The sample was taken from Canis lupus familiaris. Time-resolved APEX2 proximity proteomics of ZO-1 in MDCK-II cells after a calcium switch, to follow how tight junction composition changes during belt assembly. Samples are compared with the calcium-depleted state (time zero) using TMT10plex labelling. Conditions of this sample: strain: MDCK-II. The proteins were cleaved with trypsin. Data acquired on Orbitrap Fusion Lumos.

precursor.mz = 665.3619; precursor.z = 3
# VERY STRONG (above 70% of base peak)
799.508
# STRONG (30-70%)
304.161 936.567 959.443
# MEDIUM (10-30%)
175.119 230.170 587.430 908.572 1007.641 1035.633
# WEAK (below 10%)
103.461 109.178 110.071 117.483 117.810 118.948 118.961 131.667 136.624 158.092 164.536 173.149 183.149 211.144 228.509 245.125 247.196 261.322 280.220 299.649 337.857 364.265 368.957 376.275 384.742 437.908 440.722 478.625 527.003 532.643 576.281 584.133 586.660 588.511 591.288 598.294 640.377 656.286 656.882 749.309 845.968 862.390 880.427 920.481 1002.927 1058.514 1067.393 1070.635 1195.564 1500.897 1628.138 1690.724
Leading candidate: [TMT6plex]-K[TMT6plex]PDHVPISNEDER
Match confidence: 0.99
Other candidates: none
PTMs: a TMT 6/10/11-plex tag on the N-terminus and a TMT 6/10/11-plex tag on K1
Molecular formula: C80[13C]8H142N22[15N]2O28
Precursor error: +0.2 ppm
Matched intensity: 71%
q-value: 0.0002
Neutral mass: 1993.064 Da
Order taken from the database: P2-D3, S8-D11
Peaks accounted for:
imm(H)	110.07
y1-17	158.09
y1	175.12
internal PI-28	183.15
internal PI	211.14
cleaved tag	230.17
y2	304.16
b1	587.43
y10(2+)	598.29
internal PISNED	656.29
y6	749.31
b3	799.51
b11(2+)	845.97
y7	862.39
a4	908.57
b4	936.57
y8	959.44
a5	1007.64
b5	1035.63
y9	1058.51
y10	1195.56